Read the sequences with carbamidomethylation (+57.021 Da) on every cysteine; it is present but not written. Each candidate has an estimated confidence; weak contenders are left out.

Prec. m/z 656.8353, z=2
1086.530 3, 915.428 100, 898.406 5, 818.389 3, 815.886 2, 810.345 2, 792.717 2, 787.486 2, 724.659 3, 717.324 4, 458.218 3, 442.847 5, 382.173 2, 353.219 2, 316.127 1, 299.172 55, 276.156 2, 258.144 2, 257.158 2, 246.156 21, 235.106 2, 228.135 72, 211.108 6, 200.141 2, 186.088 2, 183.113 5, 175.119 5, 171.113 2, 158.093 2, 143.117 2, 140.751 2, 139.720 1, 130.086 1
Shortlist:
  LNAVPTNNQDAR [almost certain]
Error: +2.2 ppm
Intensity explained: 87%
Bond coverage: 6 of 11
Source protein: Lipoprotein (HMPREF9195_00441, A0AA87TFQ0)
Fragment matches: 143.117: int. AV-CO, 158.093: y1-NH3, 171.113: int. AV, 175.119: y1, 186.088: int. NA, 200.141: a2, 211.108: b2-NH3, 228.135: b2, 246.156: y2, 299.172: b3, 458.218: y8^2, 717.324: y6, 898.406: y8-NH3, 915.428: y8

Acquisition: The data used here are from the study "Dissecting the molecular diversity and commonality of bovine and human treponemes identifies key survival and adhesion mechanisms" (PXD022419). The sample: material: cell pellet. Proteolysis was carried out with trypsin. Run on Q Exactive.